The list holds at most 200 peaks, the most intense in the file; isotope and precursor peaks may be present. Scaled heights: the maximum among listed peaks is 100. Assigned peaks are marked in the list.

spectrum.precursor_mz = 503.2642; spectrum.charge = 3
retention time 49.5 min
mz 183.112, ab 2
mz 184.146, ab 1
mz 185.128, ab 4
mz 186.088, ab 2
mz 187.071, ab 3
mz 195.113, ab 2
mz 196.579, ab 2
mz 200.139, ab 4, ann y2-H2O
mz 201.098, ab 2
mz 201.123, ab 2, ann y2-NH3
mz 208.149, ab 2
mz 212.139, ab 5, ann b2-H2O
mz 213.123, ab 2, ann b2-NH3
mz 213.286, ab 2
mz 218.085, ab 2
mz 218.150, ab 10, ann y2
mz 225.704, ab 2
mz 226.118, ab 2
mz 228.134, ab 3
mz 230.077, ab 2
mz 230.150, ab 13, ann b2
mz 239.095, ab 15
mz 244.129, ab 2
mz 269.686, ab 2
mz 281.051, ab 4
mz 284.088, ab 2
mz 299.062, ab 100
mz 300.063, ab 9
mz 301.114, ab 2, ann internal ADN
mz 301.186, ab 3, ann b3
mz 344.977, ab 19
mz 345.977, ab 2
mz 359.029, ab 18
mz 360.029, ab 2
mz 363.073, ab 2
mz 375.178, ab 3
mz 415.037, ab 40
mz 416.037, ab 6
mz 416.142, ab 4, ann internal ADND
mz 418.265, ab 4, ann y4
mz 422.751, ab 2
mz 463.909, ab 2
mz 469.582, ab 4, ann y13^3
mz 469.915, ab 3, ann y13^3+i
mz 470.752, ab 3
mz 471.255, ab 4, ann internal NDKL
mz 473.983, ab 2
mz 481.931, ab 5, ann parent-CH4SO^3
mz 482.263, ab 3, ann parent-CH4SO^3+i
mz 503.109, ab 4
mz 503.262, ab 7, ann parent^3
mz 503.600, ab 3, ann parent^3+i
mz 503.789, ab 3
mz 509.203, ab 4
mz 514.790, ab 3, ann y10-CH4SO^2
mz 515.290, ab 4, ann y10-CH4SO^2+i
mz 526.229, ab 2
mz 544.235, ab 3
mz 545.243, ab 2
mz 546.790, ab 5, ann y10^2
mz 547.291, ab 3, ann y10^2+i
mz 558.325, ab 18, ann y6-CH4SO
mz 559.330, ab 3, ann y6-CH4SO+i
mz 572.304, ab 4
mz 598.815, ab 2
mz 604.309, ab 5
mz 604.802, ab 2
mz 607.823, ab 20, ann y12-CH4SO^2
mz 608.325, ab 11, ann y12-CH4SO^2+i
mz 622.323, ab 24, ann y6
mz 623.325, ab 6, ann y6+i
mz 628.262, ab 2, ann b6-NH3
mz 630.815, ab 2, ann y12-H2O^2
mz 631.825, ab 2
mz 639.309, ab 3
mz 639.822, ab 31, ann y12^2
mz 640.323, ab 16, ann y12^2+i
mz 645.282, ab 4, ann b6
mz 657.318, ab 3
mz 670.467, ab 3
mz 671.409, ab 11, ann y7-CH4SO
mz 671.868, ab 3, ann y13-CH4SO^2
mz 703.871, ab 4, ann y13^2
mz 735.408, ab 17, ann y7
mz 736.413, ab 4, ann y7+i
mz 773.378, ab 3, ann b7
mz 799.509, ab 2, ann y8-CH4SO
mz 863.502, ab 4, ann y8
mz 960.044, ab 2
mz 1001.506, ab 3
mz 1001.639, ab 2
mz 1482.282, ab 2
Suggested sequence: TKADNDKLGM(ox)SLAK
Confidence in the match: 0.99
Runners-up: none
Modified residues: oxidation on M10 | Calculated monoisotopic mass: 1506.7712 Da | Precursor mass error: -0.3 ppm | Intensity explained: 47% | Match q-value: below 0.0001 | Protein match: Elongation factor G (fusA-1, Q8KAG9) | Protein positions: 424-437

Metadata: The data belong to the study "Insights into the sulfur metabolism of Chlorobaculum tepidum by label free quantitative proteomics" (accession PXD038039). The sample originates from Chlorobaculum tepidum TLS. The sample: material: whole cell lysate; time: 20 hours post incubation. Protease: trypsin. Dissociation method: HCD.